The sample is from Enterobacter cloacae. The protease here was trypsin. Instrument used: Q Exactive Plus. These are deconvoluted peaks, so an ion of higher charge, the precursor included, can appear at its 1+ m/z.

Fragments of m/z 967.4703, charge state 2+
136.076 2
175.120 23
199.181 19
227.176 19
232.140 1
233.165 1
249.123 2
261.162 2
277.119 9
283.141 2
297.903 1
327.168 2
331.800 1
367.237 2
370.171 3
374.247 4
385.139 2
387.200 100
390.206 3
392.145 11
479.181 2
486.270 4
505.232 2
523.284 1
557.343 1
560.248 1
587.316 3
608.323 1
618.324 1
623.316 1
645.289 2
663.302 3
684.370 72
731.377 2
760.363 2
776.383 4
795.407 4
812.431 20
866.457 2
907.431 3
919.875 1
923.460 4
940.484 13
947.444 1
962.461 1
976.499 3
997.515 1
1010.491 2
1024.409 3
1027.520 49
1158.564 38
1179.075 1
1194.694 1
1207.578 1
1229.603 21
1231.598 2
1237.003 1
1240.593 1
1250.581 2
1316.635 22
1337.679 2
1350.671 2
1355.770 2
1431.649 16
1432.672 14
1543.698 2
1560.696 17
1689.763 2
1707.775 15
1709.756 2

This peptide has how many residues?
It has 17 residues.

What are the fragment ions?
y1 (175.120), y3 (387.200), y4 (486.270), y5 (587.316), y6 (684.370), y7 (812.431), y8 (940.484), y9 (1027.520), y10 (1158.564), y11 (1229.603), y12 (1316.635), y13 (1431.649), y14 (1560.696), y15 (1707.775), b2 (227.176), b3 (374.247), b5 (618.324), b7 (776.383), b8 (907.431), b11 (1250.581), y3-NH3 (370.171), y7-NH3 (795.407), y8-NH3 (923.460), y9-NH3 (1010.491), y15-H2O (1689.763), a2 (199.181), int LF-CO (233.165), int FE-CO (249.123), int LF (261.162), int FE (277.119), int QPT (327.168), int LFE (390.206), int FED (392.145), int FEDS (479.181), int LFED (505.232), y13 13C (1432.672)

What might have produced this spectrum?
LLFEDSAMSQQPTVPDR (99%)

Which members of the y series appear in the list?
y1, y3, y4, y5, y6, y7, y8, y9, y10, y11, y12, y13, y14 and y15.